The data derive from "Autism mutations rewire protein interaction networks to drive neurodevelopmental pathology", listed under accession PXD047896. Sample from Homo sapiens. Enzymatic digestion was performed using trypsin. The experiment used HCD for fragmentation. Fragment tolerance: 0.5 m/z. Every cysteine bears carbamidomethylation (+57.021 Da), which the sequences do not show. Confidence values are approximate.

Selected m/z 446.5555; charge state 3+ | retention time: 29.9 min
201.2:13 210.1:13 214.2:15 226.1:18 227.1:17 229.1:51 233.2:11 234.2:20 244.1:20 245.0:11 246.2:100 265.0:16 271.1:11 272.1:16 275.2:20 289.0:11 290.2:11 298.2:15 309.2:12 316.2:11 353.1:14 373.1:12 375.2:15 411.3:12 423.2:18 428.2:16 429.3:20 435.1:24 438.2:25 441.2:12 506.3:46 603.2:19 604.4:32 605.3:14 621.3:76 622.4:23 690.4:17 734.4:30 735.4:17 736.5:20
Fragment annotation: y2 +KK (275.2), y3 +C (435.1), y4 +A (506.3), y5 +D (621.3), y6 +L (734.4), b2 +NV (214.2), b4^2 +EN (229.1), b5 +F (604.4), b5 iso1 (605.3), y5 iso1 (622.4), y6 iso1 (735.4)
Best hit: NVENFLDACKK 99%
Modifications: only the fixed ones
Molecular formula: C57H92N16O19S
Mass error: +0.1 ppm
Protein match: Leucine-rich repeat and calponin homology domain-containing protein 2 (LRCH2, Q5VUJ6)
Position in protein: 711-721
Neutral mass: 1336.645 Da
Stretches of unproven order: N1-V2, E3-N4